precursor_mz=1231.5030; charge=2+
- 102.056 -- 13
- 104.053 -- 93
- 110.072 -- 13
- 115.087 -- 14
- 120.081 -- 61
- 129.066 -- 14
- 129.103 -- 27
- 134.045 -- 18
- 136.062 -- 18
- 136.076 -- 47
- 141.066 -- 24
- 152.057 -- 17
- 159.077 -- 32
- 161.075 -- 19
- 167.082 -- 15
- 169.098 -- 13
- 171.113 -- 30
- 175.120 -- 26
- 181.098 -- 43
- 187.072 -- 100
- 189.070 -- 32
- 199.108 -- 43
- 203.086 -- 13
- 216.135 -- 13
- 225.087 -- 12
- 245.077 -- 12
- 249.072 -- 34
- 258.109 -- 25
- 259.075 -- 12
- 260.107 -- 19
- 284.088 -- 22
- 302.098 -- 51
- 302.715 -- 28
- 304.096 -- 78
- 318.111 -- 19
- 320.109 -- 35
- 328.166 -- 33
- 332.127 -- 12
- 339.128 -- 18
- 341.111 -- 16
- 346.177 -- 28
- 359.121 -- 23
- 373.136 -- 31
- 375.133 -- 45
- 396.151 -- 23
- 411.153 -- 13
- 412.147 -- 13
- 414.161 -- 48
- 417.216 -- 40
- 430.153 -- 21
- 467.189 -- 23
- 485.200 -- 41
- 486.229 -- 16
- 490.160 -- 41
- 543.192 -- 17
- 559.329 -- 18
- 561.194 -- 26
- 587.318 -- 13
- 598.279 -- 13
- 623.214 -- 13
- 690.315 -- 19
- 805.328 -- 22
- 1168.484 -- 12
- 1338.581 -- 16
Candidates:
  GLPTFASADDYAEMLAGEDGMADD - 0.90
Monoisotopic mass: 2460.9937 Da
Matched intensity: 46%
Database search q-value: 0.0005
Source protein: CCAAT-box-binding transcription factor (NCU09894, Q7S205)
Organism: Neurospora crassa
Observed mass: 2460.991 Da
Fragment ions:
- y1, 134.045
- y2, 249.072
- y3, 320.109
- b2, 171.113
- b6, 587.318
- b13, 1338.581
- y3-H2O, 302.098
- y5-H2O, 490.160
- internal AGE, 258.109
- internal GMA, 260.107
- internal DGM, 304.096
- internal MAD, 318.111
- internal PTF-H2O, 328.166
- internal AEM, 332.127
- internal PTF, 346.177
- internal GEDG, 359.121
- internal AGED, 373.136
- internal DGMA, 375.133
- internal PTFA, 417.216
- imm. E, 102.056
- imm. M, 104.053
- imm. F, 120.081
- imm. Y, 136.076

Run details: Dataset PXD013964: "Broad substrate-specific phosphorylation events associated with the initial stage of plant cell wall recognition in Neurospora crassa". The specimen is from Neurospora crassa. Proteins were subjected to digestion with trypsin. These spectra were measured on Q Exactive.